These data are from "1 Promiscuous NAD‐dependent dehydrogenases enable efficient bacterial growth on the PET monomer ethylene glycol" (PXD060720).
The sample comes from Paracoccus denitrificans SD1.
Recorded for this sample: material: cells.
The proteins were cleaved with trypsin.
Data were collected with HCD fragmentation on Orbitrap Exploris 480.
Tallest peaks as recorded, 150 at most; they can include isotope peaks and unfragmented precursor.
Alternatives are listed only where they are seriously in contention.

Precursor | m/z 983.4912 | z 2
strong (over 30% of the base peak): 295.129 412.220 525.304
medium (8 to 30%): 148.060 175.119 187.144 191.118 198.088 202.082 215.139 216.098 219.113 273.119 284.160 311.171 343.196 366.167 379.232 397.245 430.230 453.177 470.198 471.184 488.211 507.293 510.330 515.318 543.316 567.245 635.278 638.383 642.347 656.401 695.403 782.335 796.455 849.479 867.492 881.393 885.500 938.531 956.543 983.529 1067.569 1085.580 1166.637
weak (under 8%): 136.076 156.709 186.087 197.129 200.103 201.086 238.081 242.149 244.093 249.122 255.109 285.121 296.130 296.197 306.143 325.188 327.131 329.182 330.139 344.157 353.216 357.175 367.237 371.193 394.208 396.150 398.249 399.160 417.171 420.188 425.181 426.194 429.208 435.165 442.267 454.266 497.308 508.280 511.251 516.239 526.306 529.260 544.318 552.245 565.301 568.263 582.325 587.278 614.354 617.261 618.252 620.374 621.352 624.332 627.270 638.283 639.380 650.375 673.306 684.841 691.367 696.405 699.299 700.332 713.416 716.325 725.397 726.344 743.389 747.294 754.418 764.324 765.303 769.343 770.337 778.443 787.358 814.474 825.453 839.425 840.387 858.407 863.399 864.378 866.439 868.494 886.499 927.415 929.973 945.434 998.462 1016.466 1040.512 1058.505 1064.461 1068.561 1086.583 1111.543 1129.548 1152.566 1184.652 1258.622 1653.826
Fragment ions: 148.060 y1 +E, 295.129 y2 +F, 366.167 y3 +A, 567.245 y5 +NS, 638.283 y6 +A, 782.335 y8 +GS, 881.393 y9 +V, 215.139 b2 +TL, 343.196 b3 +Q, 430.230 b4 +S, 543.316 b5 +I, 656.401 b6 +L, 713.416 b7 +G, 814.474 b8 +T, 885.500 b9 +A, 956.543 b10 +A, 1085.580 b11 +E, 1184.652 b12 +V, 764.324 y8-H2O, 765.303 y8-NH3, 863.399 y9-H2O, 864.378 y9-NH3, 1064.461 y11-NH3, 197.129 b2-H2O, 325.188 b3-H2O, 412.220 b4-H2O, 525.304 b5-H2O, 638.383 b6-H2O, 695.403 b7-H2O, 796.455 b8-H2O, 867.492 b9-H2O, 938.531 b10-H2O, 1067.569 b11-H2O, 1166.637 b12-H2O, 1653.826 b18-H2O, 187.144 a2, 515.318 a5, 186.087 int. AN, 191.118 int. AF-CO, 198.088 int. QS-H2O, 201.086 int. AE, 202.082 int. NS, 216.098 int. QS, 219.113 int. AF, 242.149 int. LQ, 255.109 int. SAN-H2O, 273.119 int. SAN, 306.143 int. SAF, 311.171 int. LQS-H2O, 329.182 int. LQS, 330.139 int. GSAN, 344.157 int. ANSA, 357.175 int. AEVG, 371.193 int. AAEV, 420.188 int. NSAF, 442.267 int. LQSI, 296.130 y2 M+1, 526.306 b5-H2O M+1, 544.318 b5 M+1, 696.405 b7-H2O M+1, 868.494 b9-H2O M+1, 886.499 b9 M+1, 1086.583 b11 M+1
Peptide candidates:
- TLQSILGTAAEVGSANSAFE 99%
Mods: none
Mass error: -0.6 ppm
Bonds covered: 16 of 19
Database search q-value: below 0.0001
Protein's organism: Paracoccus denitrificans
Precursor neutral mass: 1964.968 Da